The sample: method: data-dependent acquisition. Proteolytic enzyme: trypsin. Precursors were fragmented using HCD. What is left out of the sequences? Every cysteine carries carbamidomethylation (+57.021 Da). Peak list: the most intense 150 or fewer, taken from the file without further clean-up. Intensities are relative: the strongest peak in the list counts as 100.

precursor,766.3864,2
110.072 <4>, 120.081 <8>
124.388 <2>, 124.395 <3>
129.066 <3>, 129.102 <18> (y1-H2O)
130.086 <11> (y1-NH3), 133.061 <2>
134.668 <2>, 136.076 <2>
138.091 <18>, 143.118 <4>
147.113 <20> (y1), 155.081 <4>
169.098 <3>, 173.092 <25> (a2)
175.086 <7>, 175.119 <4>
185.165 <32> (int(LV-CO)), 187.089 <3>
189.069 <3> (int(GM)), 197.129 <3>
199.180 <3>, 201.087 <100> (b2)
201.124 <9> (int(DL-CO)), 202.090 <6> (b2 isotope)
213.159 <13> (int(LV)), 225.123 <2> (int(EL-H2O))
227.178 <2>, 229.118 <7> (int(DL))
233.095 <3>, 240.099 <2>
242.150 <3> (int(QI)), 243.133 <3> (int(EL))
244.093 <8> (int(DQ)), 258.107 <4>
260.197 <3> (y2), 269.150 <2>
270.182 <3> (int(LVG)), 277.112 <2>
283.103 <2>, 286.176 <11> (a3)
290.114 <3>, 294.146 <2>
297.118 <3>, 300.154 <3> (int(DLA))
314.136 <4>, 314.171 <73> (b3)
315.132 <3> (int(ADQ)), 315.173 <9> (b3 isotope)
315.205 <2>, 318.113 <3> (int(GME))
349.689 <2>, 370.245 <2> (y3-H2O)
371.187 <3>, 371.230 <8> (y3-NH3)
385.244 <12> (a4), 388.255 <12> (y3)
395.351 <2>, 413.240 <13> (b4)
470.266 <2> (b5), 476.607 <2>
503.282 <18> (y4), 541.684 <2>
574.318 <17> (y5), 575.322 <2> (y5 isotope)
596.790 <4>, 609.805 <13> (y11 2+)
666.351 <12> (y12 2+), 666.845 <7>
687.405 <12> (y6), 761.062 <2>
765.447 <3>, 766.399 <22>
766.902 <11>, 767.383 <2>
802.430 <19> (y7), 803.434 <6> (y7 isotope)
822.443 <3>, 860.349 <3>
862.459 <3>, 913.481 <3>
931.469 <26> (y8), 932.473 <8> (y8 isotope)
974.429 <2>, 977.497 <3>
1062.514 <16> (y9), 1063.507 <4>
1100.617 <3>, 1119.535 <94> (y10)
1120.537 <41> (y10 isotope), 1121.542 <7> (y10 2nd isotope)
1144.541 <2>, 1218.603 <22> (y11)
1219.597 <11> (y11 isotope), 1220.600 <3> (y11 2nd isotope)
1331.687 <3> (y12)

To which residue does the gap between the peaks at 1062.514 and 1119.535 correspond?
The step is 57.021; glycine (G) has residue mass 57.021 and matches it.

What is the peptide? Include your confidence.
AELVGMEDLADQIK
Est. probability: 99%

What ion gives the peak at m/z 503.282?
The ion at m/z 503.282 is y4, corresponding to the last 4 residues (DQIK), charge 1+.

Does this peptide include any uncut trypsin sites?
Count: 0.